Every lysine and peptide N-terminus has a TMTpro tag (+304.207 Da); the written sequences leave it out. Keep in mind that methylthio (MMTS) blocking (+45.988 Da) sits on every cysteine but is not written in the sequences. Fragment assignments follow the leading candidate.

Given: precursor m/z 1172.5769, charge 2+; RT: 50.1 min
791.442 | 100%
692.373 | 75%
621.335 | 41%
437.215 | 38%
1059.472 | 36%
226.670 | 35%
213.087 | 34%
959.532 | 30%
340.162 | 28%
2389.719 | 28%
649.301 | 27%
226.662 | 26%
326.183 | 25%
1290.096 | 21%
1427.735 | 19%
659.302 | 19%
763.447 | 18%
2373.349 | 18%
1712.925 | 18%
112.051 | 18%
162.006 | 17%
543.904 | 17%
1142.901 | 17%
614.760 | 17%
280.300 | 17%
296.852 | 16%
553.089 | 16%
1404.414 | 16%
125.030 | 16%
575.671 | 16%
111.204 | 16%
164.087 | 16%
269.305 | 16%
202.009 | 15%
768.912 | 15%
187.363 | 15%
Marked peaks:
1059.472,y11
621.335,b3 +MGQ
692.373,b4 +A
791.442,b5 +V
959.532,b7 +PA
763.447,a5
340.162,int PGGQ
437.215,int PPGGQ
Candidate peptides:
* MGQAVPAPTGAPPGGQPDYSAA (prob. 0.60)
* anything else (prob. 0.40)
Neutral mass: 2343.139 Da

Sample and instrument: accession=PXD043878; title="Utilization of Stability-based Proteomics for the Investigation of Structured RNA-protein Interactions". Sample: Homo sapiens. Sample conditions: strain: LNCaP; material: nuclear lysate. Proteins were digested with trypsin. Fragmentation was carried out by HCD, with Orbitrap Exploris 480 as the instrument.